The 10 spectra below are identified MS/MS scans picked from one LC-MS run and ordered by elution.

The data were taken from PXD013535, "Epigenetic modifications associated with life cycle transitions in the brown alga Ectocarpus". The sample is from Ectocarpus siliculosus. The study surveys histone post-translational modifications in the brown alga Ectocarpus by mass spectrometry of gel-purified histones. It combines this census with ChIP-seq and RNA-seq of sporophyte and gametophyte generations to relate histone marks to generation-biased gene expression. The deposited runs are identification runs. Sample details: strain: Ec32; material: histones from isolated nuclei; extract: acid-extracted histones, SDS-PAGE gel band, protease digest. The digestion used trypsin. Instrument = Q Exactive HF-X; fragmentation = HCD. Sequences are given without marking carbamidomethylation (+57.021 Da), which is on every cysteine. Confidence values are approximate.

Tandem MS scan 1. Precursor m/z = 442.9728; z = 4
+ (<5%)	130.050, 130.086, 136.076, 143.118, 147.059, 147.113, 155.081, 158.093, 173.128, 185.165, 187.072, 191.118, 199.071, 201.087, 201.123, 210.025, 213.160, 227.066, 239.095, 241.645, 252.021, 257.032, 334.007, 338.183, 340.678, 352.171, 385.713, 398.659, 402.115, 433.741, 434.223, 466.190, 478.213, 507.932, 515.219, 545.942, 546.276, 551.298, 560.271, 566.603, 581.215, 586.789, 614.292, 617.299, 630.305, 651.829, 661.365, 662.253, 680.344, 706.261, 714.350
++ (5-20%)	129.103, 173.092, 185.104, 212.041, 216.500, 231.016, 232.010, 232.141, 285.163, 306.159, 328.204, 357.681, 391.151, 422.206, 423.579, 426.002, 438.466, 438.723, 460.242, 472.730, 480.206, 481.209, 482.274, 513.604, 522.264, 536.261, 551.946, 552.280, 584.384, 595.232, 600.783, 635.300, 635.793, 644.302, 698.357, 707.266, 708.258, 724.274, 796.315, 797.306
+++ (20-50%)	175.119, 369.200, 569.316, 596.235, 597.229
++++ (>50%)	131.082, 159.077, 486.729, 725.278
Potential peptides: {"RRGEEGTGEVESLHGR": 0.99}
Marked peaks: 158.09 = y1-NH3 | 175.12 = y1 | 185.10 = y3(2+) | 232.14 = y2 | 241.65 = y4(2+) | 285.16 = y5(2+) | 338.18 = internal SLH | 340.68 = y6-H2O(2+) | 352.17 = y3-NH3 | 369.20 = y3 | 422.21 = b8(2+) | 438.47 = parent-H2O(4+) | 438.72 = parent-NH3(4+) | 478.21 = b9-NH3(2+) | 486.73 = b9(2+) | 536.26 = b10(2+) | 551.30 = y5-H2O | 569.32 = y5 | 600.78 = b11(2+) | 635.30 = b12-H2O(2+) | 644.30 = b12(2+) | 680.34 = y6-H2O | 698.36 = y6

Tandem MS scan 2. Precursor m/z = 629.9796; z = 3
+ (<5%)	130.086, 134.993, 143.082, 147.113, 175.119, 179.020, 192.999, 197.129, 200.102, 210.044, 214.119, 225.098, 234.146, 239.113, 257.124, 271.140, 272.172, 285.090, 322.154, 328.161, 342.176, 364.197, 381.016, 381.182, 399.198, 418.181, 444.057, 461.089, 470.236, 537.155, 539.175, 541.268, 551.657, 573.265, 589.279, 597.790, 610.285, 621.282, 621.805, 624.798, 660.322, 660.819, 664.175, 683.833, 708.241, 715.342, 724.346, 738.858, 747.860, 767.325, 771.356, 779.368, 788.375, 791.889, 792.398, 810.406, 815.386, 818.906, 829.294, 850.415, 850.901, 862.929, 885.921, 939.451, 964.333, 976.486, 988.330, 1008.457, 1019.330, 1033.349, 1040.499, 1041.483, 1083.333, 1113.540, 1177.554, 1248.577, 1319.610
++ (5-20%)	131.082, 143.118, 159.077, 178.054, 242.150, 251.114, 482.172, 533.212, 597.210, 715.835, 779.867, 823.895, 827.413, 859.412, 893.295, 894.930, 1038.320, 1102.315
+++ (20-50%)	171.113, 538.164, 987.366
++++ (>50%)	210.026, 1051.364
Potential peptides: {"VAAAQQAAHTESLQTM(+15.99)SK": 0.99}
Marked peaks: 130.09 = y1-NH3 | 143.12 = a2 | 147.11 = y1 | 171.11 = b2 | 214.12 = internal AAA | 234.15 = y2 | 242.15 = b3 | 271.14 = internal AAQ | 328.16 = internal AQQ | 342.18 = internal AAAQ | 381.18 = y3 | 399.20 = internal AAQQ | 589.28 = y10(2+) | 610.29 = y5 | 624.80 = y11(2+) | 660.32 = y12(2+) | 660.82 = y12(2+) 13C | 715.34 = y13-H2O(2+) | 715.84 = y13-NH3(2+) | 724.35 = y13(2+) | 779.37 = y14-H2O(2+) | 779.87 = y14-NH3(2+) | 788.38 = y14(2+) | 792.40 = y7-H2O | 810.41 = y7 | 815.39 = y15-NH3(2+) | 823.90 = y15(2+) | 827.41 = y16-CH4SO(2+) | 850.42 = y16-H2O(2+) | 850.90 = y16-NH3(2+) | 859.41 = y16(2+) | 862.93 = y17-CH4SO(2+) | 885.92 = y17-H2O(2+) | 894.93 = y17(2+) | 939.45 = y8 | 1040.50 = y9 | 1177.55 = y10 | 1248.58 = y11

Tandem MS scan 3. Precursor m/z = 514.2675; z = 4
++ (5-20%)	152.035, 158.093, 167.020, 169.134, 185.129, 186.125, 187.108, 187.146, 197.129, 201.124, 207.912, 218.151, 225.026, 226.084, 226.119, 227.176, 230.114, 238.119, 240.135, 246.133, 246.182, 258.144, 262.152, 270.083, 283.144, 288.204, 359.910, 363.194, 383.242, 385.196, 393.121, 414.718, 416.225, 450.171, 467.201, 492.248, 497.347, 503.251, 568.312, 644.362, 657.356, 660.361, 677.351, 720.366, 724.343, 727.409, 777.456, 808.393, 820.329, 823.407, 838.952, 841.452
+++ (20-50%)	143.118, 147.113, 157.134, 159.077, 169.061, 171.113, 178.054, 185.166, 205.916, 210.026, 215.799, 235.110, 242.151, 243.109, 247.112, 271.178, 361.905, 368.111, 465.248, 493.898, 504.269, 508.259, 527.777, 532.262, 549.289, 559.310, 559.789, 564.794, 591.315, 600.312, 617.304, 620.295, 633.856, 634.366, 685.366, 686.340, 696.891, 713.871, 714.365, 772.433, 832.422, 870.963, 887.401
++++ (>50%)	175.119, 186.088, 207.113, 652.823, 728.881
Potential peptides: {"GQGAGGGLSGLALKNM(+15.99)QDHVK": 0.99}
Marked peaks: 147.11 = y1 | 158.09 = a2 | 169.06 = b2-NH3 | 186.09 = b2 | 226.08 = b3-NH3 | 240.14 = internal GLS-H2O | 242.15 = internal GLA | 243.11 = b3 | 246.18 = y2 | 258.14 = internal GLS | 383.24 = y3 | 467.20 = b7-H2O | 508.26 = y8(2+) | 564.79 = y9(2+) | 568.31 = y10-CH4SO(2+) | 591.32 = y10-H2O(2+) | 600.31 = y10(2+) | 685.37 = y12(2+) | 720.37 = y13-NH3(2+) | 724.34 = b10-H2O | 728.88 = y13(2+) | 823.41 = y7-CH4SO | 870.96 = y17(2+) | 887.40 = y7

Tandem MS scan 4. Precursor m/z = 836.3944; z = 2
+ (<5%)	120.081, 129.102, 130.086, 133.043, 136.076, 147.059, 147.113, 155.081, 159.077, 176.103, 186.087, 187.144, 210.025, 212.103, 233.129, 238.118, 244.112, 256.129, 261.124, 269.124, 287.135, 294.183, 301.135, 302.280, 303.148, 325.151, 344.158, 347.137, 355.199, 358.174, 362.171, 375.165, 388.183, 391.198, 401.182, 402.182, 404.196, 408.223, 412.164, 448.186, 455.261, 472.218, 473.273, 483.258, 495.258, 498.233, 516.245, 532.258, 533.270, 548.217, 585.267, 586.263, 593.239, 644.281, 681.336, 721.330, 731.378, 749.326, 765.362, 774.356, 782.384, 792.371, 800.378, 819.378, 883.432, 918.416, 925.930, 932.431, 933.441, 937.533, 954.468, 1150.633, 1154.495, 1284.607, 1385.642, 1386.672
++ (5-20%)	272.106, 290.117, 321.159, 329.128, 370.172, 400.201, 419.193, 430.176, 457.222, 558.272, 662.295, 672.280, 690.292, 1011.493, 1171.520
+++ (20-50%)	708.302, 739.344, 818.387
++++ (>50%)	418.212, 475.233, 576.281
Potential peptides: {"TGQTICGATTWSNFK": 0.90}
Marked peaks: 120.08 = imm(F) | 129.10 = y1-H2O | 130.09 = y1-NH3 | 133.04 = imm(C(cam)) | 147.11 = y1 | 159.08 = b2 | 269.12 = b3-H2O | 287.14 = b3 | 294.18 = y2 | 370.17 = b4-H2O | 388.18 = b4 | 391.20 = y3-NH3 | 408.22 = y3 | 483.26 = b5-H2O | 495.26 = y4 | 586.26 = y10(2+) | 681.34 = y5 | 765.36 = y6-NH3 | 782.38 = y6 | 883.43 = y7 | 954.47 = y8 | 1011.49 = y9 | 1154.50 = y10-NH3 | 1171.52 = y10 | 1284.61 = y11 | 1385.64 = y12

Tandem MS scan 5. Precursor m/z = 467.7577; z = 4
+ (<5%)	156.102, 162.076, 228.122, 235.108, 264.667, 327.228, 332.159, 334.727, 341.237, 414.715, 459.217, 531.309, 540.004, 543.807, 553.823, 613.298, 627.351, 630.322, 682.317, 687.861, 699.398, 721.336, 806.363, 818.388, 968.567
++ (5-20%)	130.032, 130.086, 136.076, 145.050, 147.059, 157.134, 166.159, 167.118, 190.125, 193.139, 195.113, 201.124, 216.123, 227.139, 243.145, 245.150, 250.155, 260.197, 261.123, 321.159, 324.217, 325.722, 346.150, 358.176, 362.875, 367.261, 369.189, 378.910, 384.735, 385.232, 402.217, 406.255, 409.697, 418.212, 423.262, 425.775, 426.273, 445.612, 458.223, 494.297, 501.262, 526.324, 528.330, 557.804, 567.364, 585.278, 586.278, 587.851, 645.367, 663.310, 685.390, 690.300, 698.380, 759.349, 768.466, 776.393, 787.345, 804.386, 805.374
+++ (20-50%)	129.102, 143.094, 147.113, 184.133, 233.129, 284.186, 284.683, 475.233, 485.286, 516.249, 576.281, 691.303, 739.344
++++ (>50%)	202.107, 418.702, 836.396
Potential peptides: {"ALRLEDM(+15.99)RIPYAYLK": 0.90}
Marked peaks: 129.10 = y1-H2O | 130.09 = y1-NH3 | 136.08 = imm(Y) | 147.11 = y1 | 157.13 = a2 | 167.12 = b2-H2O | 260.20 = y2 | 423.26 = y3 | 494.30 = y4 | 501.26 = b8(2+) | 557.80 = b9(2+) | 687.86 = b11(2+) | 698.38 = b6

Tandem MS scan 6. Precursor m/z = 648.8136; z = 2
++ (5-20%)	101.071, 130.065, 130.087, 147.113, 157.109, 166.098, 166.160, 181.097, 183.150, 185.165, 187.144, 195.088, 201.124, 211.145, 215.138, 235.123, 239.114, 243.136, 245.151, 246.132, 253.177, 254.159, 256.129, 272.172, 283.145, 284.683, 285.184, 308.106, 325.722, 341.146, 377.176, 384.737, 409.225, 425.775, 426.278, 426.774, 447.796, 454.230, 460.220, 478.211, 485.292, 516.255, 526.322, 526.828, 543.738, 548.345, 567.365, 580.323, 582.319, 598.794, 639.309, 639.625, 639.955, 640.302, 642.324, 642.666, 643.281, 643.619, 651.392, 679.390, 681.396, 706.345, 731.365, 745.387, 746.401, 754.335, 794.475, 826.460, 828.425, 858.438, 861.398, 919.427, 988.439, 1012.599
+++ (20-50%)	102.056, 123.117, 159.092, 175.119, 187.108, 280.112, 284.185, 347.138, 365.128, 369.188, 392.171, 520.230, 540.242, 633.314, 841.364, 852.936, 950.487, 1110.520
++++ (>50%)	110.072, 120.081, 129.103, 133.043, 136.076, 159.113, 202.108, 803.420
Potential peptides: {"SVCFGLLQGCR": 0.99}
Marked peaks: 101.07 = imm(Q) | 120.08 = imm(F) | 133.04 = imm(C(cam)) | 157.11 = y1-H2O | 159.11 = a2 | 175.12 = y1 | 187.11 = b2 | 347.14 = b3 | 365.13 = internal CFG | 392.17 = y3 | 478.21 = internal CFGL | 520.23 = y4 | 633.31 = y5 | 640.30 = parent-NH3(2+) | 746.40 = y6 | 803.42 = y7 | 950.49 = y8 | 1110.52 = y9
Probably mixed in: VLKPGGELYFSDVYSDR, 3+, precursor 649.00. Ions: 377.18 = y3 | 540.24 = y4 | 639.31 = y5 | 681.40 = b7 | 754.34 = y6 | 794.48 = b8 | 841.36 = y7 | 988.44 = y8

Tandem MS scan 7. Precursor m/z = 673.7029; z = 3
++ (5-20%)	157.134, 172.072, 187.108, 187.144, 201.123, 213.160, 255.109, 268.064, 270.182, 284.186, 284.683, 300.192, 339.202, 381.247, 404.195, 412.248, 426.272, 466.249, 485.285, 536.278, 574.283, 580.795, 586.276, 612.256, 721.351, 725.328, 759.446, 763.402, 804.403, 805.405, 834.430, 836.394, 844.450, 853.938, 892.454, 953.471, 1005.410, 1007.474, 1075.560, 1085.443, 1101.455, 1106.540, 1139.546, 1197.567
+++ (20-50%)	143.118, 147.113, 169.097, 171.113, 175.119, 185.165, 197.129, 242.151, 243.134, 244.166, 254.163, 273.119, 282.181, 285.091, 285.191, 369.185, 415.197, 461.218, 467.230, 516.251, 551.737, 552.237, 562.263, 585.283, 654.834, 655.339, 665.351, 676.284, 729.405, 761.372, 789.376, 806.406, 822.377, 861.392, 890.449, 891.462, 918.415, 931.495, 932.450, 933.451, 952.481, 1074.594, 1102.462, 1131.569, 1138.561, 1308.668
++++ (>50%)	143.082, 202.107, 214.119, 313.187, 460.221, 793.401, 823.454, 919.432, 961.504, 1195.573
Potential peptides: {"AAAVVLSVLGGEEPVM(+15.99)VHPK": 0.99}
Marked peaks: 143.08 = b2 | 147.11 = y1 | 214.12 = b3 | 244.17 = y2 | 285.19 = a4 | 313.19 = b4 | 412.25 = b5 | 654.83 = y12(2+) | 655.34 = y12(2+) 13C | 823.45 = y7 | 952.48 = y8 | 1138.56 = y10 | 1195.57 = y11 | 1308.67 = y12

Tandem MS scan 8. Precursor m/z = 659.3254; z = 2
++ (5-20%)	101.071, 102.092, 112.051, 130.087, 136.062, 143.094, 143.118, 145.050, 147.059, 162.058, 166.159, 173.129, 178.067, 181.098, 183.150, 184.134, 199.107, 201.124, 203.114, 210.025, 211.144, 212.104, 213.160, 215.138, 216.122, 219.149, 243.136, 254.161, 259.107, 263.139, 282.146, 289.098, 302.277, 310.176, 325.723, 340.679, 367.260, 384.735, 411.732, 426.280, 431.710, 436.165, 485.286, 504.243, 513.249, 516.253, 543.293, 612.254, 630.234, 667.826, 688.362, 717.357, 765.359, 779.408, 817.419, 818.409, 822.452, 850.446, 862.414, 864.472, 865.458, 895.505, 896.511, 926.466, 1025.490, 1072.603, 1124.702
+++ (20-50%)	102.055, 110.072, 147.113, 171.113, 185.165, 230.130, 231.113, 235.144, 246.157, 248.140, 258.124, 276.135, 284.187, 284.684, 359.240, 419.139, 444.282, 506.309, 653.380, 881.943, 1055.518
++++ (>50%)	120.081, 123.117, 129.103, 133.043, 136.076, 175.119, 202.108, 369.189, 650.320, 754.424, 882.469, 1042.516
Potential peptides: {"QFCQTFFLAR": 0.99}
Marked peaks: 101.07 = a1 | 120.08 = imm(F) | 133.04 = imm(C(cam)) | 175.12 = y1 | 246.16 = y2 | 248.14 = a2 | 258.12 = b2-H2O | 259.11 = b2-NH3 | 276.14 = b2 | 359.24 = y3 | 419.14 = b3-NH3 | 436.17 = b3 | 506.31 = y4 | 513.25 = y8-NH3(2+) | 650.32 = parent-H2O(2+) | 653.38 = y5 | 754.42 = y6 | 864.47 = y7-H2O | 865.46 = y7-NH3 | 1025.49 = y8-NH3 | 1042.52 = y8

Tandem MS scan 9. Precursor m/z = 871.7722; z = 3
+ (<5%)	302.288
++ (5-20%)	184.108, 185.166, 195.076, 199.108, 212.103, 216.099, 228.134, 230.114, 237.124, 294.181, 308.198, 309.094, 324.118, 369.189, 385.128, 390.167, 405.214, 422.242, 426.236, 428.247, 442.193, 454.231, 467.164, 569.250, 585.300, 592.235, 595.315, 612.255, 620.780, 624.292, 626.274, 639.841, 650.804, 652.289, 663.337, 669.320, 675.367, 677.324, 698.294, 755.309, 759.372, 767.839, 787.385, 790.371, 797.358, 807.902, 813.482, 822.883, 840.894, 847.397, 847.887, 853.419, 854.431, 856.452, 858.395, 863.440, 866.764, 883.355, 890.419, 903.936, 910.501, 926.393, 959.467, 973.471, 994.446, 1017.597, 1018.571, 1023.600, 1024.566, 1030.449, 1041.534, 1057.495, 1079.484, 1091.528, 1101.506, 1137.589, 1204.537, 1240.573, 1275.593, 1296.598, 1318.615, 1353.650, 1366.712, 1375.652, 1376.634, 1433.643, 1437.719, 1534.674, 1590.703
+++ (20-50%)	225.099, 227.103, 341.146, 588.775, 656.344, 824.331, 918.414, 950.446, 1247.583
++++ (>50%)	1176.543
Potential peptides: {"NPETNLKLINTGAAPEYMAYQFK": 0.99}
Marked peaks: 184.11 = a2 | 195.08 = b2-NH3 | 199.11 = internal PE-CO | 212.10 = b2 | 216.10 = internal TN | 227.10 = internal PE | 228.13 = internal NL | 230.11 = internal TGA | 294.18 = y2 | 324.12 = b3-NH3 | 341.15 = b3 | 390.17 = internal PEY | 405.21 = y3-NH3 | 422.24 = y3 | 442.19 = b4 | 585.30 = y4 | 588.78 = y9(2+) | 624.29 = y10(2+) | 639.84 = b12-NH3(2+) | 650.80 = y11-H2O(2+) | 652.29 = b6-NH3 | 656.34 = y5 | 669.32 = b6 | 675.37 = b13-NH3(2+) | 755.31 = internal PEYMAY | 787.39 = y6 | 910.50 = b8 | 950.45 = y7 | 1079.48 = y8 | 1176.54 = y9 | 1247.58 = y10 | 1318.62 = y11 | 1375.65 = y12

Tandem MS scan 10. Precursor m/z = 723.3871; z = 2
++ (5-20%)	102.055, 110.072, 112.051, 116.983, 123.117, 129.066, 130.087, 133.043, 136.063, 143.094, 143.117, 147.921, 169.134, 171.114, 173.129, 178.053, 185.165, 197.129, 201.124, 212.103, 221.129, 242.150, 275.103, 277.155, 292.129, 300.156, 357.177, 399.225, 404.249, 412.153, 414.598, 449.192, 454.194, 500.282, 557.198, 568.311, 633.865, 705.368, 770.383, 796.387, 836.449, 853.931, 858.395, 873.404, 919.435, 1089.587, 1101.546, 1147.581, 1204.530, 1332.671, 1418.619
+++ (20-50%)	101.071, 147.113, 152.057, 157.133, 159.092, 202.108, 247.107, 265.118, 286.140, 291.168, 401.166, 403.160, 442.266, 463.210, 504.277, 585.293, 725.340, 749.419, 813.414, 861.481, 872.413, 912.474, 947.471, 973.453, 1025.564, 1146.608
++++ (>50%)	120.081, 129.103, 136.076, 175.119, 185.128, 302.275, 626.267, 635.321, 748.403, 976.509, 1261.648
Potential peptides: {"LADGLDIIMSLER": 0.99}
Marked peaks: 102.06 = imm(E) | 157.13 = a2 | 175.12 = y1 | 185.13 = b2 | 286.14 = internal DGL | 300.16 = b3 | 357.18 = b4 | 399.23 = internal GLDI | 401.17 = internal DGLD | 504.28 = y4 | 585.29 = b6 | 635.32 = y5 | 748.40 = y6 | 861.48 = y7 | 976.51 = y8 | 1089.59 = y9 | 1146.61 = y10 | 1261.65 = y11 | 1332.67 = y12